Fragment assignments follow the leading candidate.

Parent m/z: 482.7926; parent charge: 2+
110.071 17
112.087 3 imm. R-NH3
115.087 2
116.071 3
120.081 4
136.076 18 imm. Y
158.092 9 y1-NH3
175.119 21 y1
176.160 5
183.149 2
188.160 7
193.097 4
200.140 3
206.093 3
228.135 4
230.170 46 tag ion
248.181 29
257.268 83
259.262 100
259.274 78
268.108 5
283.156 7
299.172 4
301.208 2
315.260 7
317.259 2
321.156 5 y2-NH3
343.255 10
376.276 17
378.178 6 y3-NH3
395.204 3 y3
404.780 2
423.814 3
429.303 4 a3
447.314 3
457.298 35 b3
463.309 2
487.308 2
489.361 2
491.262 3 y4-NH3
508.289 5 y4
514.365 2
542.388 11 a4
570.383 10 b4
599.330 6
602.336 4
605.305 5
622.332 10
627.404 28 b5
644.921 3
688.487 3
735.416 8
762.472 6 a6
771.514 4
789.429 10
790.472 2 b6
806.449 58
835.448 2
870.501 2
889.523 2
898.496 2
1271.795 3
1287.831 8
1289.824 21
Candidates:
- (tmt)-GGLIGYR: 50%
- (tmt)-GGLGIYR: 10%
Observed mass: 963.571 Da

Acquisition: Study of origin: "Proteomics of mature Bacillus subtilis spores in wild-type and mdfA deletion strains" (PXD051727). Organism: Bacillus subtilis PY79. The sample: strain: PY79; material: mature spores; extract: high pH reversed-phase peptide fraction; fraction: 6. Enzyme used for proteolysis: trypsin. For these measurements the instrument was Orbitrap Fusion.